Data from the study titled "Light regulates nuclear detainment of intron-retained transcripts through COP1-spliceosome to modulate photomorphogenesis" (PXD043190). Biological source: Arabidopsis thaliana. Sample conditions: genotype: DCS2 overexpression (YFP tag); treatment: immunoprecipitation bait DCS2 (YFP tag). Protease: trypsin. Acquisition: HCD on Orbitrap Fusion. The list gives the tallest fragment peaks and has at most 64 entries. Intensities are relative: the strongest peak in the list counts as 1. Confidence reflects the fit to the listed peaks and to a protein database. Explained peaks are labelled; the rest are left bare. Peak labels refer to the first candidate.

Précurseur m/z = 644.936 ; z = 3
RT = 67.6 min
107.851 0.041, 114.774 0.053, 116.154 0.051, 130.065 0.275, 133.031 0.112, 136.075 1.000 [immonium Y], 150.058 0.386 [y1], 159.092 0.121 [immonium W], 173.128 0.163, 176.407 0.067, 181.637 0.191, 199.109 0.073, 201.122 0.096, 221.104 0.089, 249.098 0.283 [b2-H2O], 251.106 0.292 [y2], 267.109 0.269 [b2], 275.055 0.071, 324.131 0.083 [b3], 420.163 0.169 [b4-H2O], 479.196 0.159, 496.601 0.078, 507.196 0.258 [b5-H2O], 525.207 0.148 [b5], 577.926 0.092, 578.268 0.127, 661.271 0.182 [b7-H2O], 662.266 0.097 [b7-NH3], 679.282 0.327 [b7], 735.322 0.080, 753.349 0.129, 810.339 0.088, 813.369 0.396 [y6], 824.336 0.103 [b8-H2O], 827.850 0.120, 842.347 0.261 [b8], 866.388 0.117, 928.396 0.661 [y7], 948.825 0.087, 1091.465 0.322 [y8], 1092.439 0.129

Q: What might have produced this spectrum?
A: EHGNSPGYYDGRYWTM
ID confidence: 99%

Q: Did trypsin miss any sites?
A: The peptide has 1, after R12.

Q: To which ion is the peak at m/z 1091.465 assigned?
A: m/z 1091.465 = y8; the last 8 residues (YDGRYWTM), charge 1+.